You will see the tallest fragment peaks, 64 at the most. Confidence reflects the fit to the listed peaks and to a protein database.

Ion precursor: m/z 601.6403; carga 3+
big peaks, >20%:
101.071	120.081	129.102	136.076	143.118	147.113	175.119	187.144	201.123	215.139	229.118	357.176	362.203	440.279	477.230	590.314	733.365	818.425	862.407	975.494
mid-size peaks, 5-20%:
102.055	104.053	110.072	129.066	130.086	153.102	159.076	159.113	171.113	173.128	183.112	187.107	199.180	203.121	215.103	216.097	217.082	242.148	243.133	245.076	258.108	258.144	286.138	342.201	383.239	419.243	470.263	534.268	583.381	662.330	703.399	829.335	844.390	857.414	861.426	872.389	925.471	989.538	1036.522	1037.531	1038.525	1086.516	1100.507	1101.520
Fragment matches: 147.113 -> y1; 362.203 -> y3; 477.230 -> y4; 590.314 -> y5; 703.399 -> y6; 818.425 -> y7; 229.118 -> b2; 357.176 -> b3; 470.263 -> b4; 1100.507 -> b10; 129.102 -> y1-18; 130.086 -> y1-17; 258.144 -> y2-17; 201.123 -> a2; 342.201 -> int(IDL); 101.071 -> imm. Q; 102.055 -> imm. E
Hits:
1. VEQISAEDIDLIN(deam)SQK - 0.99
PTMs: deamidation on N13; Precursor error: +2.5 ppm; Share of listed intensity explained: 41%; Backbone bonds with an ion: 9 of 15; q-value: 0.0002; Organism: Drosophila melanogaster

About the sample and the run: Derived from Drosophila melanogaster. Protease: trypsin. The fragmentation method was HCD, and the measurements were made on Q Exactive.